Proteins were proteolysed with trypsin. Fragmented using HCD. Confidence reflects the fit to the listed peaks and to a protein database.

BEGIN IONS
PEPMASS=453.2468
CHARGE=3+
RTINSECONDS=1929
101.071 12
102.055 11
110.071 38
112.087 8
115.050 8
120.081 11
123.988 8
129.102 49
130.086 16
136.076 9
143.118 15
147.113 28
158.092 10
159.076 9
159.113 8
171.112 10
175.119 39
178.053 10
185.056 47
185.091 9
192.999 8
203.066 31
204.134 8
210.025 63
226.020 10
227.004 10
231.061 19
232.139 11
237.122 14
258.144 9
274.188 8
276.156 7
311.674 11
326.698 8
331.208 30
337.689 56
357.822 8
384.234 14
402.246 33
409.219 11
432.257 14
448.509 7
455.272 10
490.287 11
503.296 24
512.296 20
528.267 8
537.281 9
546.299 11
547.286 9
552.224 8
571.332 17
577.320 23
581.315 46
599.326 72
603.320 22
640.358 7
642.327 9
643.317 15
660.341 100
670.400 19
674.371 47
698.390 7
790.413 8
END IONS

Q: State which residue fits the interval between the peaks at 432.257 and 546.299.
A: The match is asparagine (N): gap 114.042, residue mass 114.043.

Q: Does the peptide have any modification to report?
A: None.

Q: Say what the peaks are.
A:
y1 175.119
y2 274.188
y3 331.208
y4 432.257
y5 546.299
y6 603.320
y7 660.341
b3 384.234
b4 455.272
b5 512.296
b6 599.326
b7 698.390
y1-NH3 158.092
y7-H2O 642.327
y7-NH3 643.317
b6-H2O 581.315
a6 571.332
a7 670.400
int. TGV 258.144
imm(Q) 101.071
imm(R-NH3) 112.087

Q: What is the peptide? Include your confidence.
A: RQVAGSVGGNTGVR
Confidence: 99%
Alternatives: nothing close

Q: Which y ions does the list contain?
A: y1, y2, y3, y4, y5, y6 and y7.